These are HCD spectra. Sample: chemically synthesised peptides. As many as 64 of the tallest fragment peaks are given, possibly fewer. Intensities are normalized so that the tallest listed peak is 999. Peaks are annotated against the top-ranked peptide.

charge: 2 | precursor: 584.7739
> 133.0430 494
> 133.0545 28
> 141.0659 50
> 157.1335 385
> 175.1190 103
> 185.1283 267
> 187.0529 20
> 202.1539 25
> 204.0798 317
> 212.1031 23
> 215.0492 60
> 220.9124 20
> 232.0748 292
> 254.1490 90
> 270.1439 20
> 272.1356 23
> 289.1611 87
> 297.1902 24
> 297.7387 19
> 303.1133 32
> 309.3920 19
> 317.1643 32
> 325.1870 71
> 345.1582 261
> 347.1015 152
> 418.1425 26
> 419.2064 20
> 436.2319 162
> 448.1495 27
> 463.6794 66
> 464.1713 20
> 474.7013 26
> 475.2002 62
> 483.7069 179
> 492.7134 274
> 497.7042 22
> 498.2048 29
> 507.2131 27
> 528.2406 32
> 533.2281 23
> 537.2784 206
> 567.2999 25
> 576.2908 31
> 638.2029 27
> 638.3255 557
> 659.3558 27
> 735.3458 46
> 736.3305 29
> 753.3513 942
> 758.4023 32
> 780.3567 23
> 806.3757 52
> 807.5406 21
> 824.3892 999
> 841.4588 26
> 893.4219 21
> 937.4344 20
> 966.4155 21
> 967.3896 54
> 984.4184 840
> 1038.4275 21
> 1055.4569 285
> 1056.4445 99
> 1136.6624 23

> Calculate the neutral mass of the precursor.
With 1.00728 as the proton mass, (m/z − 1.00728) × 2 = 1167.533 Da.

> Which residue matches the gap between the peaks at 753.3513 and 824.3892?
Between the peaks lies a gap of 71.0379, matching alanine (A), for which the residue mass is 71.0371.

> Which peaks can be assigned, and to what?
y1 = 175.1190 | y2 = 289.1611 | y3 = 436.2319 | y4 = 537.2784 | y5 = 638.3255 | y6 = 753.3513 | y7 = 824.3892 | y8 = 984.4184 | y8²⁺ = 492.7134 | y9 = 1055.4569 | b2 = 185.1283 | b3 = 345.1582 | y2-NH3 = 272.1356 | y3-NH3 = 419.2064 | y6-H2O = 735.3458 | y6-NH3 = 736.3305 | y7-H2O = 806.3757 | y8-H2O = 966.4155 | y8-NH3 = 967.3896 | y8-H2O²⁺ = 483.7069 | y9-NH3 = 1038.4275 | a2 = 157.1335 | a3 = 317.1643 | internal AC[+57.0215]-CO = 204.0798 | internal AC[+57.0215] = 232.0748 | internal AC[+57.0215]A = 303.1133 | internal C[+57.0215]AD = 347.1015 | internal C[+57.0215]ADT = 448.1495 | C(cam) immonium = 133.0430

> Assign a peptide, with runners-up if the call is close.
LAC[+57.0215]ADTTFNR (high, 99%)

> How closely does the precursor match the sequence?
The calculated m/z equals 584.7744; accordingly, the error equals -0.9 ppm.

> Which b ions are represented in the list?
b2 and b3.